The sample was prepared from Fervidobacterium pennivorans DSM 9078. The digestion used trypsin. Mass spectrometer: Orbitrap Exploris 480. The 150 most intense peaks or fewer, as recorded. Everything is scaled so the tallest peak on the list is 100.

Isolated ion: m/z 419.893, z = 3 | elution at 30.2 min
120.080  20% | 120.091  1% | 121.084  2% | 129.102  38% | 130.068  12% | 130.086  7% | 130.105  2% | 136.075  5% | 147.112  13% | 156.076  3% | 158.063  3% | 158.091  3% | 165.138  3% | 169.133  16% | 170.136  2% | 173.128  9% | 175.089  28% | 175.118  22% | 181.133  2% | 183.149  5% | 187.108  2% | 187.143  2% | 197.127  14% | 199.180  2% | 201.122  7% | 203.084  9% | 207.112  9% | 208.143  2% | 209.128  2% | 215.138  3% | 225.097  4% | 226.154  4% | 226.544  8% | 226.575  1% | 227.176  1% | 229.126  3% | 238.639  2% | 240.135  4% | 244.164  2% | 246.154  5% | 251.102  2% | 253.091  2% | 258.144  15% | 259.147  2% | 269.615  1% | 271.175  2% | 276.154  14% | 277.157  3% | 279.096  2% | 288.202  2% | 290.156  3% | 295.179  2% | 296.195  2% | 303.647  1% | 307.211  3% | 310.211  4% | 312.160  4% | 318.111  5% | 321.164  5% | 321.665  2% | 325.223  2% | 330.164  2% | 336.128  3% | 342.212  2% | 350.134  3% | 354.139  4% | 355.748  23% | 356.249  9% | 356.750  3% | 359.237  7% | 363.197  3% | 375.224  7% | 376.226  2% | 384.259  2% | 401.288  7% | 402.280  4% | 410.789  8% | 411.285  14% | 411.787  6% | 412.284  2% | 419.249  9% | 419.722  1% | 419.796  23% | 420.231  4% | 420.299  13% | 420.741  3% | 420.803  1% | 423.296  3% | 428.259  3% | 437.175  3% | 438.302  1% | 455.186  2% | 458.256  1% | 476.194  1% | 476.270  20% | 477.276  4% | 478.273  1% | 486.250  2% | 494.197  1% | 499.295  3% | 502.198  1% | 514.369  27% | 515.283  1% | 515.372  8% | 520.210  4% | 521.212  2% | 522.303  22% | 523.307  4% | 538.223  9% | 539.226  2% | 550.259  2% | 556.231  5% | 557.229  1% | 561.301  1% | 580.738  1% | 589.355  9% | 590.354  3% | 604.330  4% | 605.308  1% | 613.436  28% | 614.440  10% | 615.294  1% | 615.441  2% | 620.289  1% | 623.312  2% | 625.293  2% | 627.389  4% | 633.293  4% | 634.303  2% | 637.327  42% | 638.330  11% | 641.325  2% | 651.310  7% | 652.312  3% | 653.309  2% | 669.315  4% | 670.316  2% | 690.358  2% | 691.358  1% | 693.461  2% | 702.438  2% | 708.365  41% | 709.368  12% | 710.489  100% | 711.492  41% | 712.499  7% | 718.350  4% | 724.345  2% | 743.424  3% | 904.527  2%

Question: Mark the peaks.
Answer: 147.11 y1+ | 276.15 y2+ | 375.22 y3+ | 476.27 y4+ | 238.64 y4++ | 589.36 y5+ | 295.18 y5++ | 702.44 y6+ | 904.53 y8+ | 354.14 b3+ | 455.19 b4+ | 556.23 b5+ | 669.32 b6+ | 129.10 y1-H2O+ | 130.09 y1-NH3+ | 258.14 y2-H2O+ | 130.07 y2-NH3++ | 458.26 y4-H2O+ | 336.13 b3-H2O+ | 437.18 b4-H2O+ | 538.22 b5-H2O+ | 269.62 b5-H2O++ | 651.31 b6-H2O+ | 641.33 a6+ | 130.11 y1-H2O+ M+1 | 259.15 y2-H2O+ M+1 | 277.16 y2+ M+1 | 376.23 y3+ M+1 | 477.28 y4+ M+1 | 539.23 b5-H2O+ M+1 | 590.35 y5+ M+1 | 652.31 b6-H2O+ M+1 | 670.32 b6+ M+1

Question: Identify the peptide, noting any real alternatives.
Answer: TN(deam)HTTIITVEK, probability 98%

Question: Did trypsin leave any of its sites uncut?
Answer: None.

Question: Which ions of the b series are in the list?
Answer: b3, b4, b5 and b6.